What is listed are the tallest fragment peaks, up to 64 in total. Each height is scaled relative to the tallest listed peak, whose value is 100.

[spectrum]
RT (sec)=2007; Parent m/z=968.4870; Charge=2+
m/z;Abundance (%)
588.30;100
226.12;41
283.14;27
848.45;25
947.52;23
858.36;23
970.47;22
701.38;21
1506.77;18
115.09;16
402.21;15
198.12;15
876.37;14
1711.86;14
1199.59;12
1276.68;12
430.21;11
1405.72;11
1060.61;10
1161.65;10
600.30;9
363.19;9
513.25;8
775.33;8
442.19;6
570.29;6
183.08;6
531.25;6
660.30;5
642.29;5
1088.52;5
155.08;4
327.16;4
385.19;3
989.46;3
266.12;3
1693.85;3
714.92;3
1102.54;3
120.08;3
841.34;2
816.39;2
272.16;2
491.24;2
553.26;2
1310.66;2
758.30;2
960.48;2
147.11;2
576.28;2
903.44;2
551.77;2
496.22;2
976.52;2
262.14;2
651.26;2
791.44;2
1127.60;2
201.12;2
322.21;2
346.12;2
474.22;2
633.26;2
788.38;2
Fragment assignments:
- 147.11: y1 +K
- 262.14: y2 +D
- 363.19: y3 +T
- 491.24: y4 +Q
- 588.30: y5 +P
- 701.38: y6 +L
- 848.45: y7 +F
- 947.52: y8 +V
- 1060.61: y9 +I
- 1161.65: y10 +T
- 1276.68: y11 +D
- 1405.72: y12 +E
- 1506.77: y13 +T
- 226.12: b2 +(+26)-AQ
- 283.14: b3 +G
- 430.21: b4 +F
- 531.25: b5 +T
- 660.30: b6 +E
- 775.33: b7 +D
- 876.37: b8 +T
- 989.46: b9 +I
- 1088.52: b10 +V
- 474.22: y4-NH3
- 570.29: y5-H2O
- 513.25: b5-H2O
- 642.29: b6-H2O
- 758.30: b7-NH3
- 858.36: b8-H2O
- 198.12: a2
- 402.21: a4
- 346.12: int. TED
- 442.19: int. PQTD
- 120.08: imm(F)
Matches:
* (+26)-AQGFTEDTIVFLPQTDK: highly likely, 90%
Precursor mass error: -1.6 ppm | Bonds covered: 15 of 16 | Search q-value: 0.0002 | Source protein: Prostaglandin-H2 D-isomerase (PTGDS, P41222) | Location: 169-185 | Neutral mass: 1934.959 Da

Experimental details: In terms of species, the sample is from Homo sapiens. Experimental condition: material: amniotic fluid. Cleavage enzyme: trypsin. Spectrometer: Orbitrap Exploris 480.